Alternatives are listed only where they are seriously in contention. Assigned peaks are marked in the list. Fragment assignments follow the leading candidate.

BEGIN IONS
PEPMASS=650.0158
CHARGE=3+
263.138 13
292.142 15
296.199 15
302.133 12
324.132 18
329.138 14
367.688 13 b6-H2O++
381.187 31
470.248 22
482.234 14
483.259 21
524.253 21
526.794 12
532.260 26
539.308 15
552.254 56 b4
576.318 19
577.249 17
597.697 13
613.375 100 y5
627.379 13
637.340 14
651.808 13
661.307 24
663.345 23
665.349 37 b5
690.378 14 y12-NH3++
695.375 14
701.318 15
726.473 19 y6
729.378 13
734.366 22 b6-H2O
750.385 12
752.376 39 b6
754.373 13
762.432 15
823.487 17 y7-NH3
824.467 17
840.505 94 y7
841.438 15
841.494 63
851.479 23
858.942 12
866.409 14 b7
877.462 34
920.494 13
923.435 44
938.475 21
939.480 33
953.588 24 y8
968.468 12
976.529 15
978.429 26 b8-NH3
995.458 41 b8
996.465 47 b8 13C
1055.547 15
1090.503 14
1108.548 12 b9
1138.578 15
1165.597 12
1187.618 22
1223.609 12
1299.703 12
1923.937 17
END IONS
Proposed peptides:
1. HWEVLSNEININVRPK: 0.99
Intensity explained: 39%; Cleavages seen: 8 of 15; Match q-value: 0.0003; Taxon: Mus musculus; Precursor neutral mass: 1947.026 Da; Order not shown by the fragments: H1-V4, N12-K16

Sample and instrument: The sample was obtained from Mus musculus. Proteolysis: trypsin. Recorded on timsTOF Pro. Note that fragments of known charge are reported as if singly charged.